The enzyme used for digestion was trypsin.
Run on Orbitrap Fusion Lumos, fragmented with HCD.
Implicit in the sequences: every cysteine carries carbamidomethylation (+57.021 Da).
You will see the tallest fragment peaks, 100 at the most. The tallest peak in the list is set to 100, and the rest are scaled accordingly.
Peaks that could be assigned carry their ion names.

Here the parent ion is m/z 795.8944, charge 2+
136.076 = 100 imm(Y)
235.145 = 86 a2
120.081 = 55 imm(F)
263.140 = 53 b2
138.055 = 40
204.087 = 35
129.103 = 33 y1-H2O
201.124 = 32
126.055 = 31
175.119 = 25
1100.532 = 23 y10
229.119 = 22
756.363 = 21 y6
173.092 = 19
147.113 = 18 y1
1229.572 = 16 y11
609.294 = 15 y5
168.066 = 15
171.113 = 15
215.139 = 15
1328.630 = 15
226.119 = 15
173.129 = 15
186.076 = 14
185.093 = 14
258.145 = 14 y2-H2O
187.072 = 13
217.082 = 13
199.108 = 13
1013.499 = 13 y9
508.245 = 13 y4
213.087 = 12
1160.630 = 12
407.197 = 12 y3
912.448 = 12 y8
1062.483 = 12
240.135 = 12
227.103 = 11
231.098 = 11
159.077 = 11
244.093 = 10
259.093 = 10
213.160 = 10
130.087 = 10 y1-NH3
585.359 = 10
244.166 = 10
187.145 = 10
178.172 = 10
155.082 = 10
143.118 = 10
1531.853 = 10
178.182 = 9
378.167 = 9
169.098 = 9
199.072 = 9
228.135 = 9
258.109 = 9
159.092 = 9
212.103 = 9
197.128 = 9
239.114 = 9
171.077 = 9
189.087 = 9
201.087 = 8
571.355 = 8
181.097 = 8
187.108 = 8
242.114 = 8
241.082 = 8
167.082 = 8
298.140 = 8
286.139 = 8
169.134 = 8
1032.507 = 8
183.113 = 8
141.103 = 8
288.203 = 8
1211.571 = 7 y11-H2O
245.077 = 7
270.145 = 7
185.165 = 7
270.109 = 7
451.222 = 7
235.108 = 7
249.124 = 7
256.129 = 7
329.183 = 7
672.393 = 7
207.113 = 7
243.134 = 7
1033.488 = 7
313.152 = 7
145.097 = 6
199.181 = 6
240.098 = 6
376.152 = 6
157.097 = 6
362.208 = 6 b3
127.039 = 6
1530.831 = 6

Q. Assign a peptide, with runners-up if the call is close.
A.
- YVVESTGVFTTMEK: confident

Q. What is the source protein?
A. Glyceraldehyde-3-phosphate dehydrogenase (GAPDH, P00356, Gallus gallus), residues 92 to 105 (not unique: other genes encoding it, 11).

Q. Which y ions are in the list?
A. y1, y3, y4, y5, y6, y8, y9, y10 and y11.